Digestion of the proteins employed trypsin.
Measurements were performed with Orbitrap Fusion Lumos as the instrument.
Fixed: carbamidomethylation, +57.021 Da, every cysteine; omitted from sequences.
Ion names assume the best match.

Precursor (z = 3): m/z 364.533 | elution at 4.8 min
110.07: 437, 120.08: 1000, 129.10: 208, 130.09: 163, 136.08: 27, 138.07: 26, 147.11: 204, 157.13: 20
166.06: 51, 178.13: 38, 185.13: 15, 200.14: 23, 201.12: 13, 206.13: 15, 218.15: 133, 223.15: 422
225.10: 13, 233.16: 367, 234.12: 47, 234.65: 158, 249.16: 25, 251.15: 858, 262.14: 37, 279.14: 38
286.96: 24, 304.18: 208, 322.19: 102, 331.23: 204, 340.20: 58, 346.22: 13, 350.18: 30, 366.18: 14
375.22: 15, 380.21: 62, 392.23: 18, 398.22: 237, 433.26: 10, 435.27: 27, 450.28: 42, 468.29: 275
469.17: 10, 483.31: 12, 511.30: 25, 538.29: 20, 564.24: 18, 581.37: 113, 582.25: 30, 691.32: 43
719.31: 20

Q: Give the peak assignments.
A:
- immonium H, 110.07
- y1-H2O, 129.10
- y1-NH3, 130.09
- y1, 147.11
- a2, 223.15
- b2, 251.15
- b3, 366.18
- internal DESH, 469.17
- b5-H2O, 564.24
- b5, 582.25
- a6, 691.32
- b6, 719.31

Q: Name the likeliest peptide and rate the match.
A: HLDESHLLK
Chance of being right: 95%
Alternatives: none